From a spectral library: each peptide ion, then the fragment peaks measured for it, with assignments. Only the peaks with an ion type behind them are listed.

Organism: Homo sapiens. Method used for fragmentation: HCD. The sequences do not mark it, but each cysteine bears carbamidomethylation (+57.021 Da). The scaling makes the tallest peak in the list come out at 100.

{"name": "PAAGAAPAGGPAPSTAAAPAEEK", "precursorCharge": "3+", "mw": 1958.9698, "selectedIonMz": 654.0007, "masses": [185.092, 226.118, 276.155, 283.139, 297.155, 368.191, 411.235, 439.230, 451.229, 536.270, 573.287, 644.321, 703.352, 715.363, 721.362, 786.399, 861.452, 887.445, 889.444, 974.482, 1071.528], "heights": [9, 9, 8, 16, 11, 12, 9, 35, 23, 24, 78, 32, 9, 45, 98, 28, 9, 19, 100, 21, 63], "annotation": ["int(PS)", "int(PAG)", "y2", "int(PAGG)", "b4", "b5", "a6", "b6", "int(PAGGPA)", "y11²⁺", "y5", "y6", "b10-H2O", "y7", "b10", "y8", "a12", "y9", "b12", "y10", "y11"]}
Reliability: confident

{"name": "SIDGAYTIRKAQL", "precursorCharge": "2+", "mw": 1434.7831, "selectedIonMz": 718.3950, "masses": [136.076, 173.055, 173.128, 201.123, 229.118, 244.092, 316.150, 355.159, 426.197, 459.291, 496.795, 497.300, 560.826, 615.395, 618.340, 728.475, 829.525, 974.567, 975.556, 992.585, 1063.627, 1120.646, 1235.671], "heights": [14, 7, 100, 19, 9, 13, 4, 8, 16, 9, 7, 7, 36, 16, 19, 18, 33, 7, 4, 55, 7, 21, 38], "annotation": ["immonium Y", "int(DG)", "a2", "b2", "int(ID)", "int(DGA)", "b3", "b4-H2O", "b5-H2O", "y4", "y8²⁺", "y8²⁺ isotope", "y10²⁺", "y5", "y11²⁺", "y6", "y7", "y8-H2O", "y8-NH3", "y8", "y9", "y10", "y11"]}
Reliability: confident